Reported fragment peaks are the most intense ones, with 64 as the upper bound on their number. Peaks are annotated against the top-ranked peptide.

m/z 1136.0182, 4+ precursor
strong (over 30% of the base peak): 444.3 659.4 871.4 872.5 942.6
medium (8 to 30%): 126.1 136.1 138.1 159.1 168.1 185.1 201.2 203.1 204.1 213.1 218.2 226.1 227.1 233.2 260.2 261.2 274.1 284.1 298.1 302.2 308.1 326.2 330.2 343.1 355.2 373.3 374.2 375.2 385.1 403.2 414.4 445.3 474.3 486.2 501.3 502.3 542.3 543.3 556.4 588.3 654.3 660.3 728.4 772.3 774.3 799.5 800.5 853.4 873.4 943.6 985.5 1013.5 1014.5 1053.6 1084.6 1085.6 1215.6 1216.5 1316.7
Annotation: nothing assigned
Sequences that fit: unidentified
Measured neutral mass: 4540.044 Da

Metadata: The biological material was derived from Mus musculus. Spectra from Orbitrap Fusion Lumos. Fragment m/z values are accurate only to about 0.5.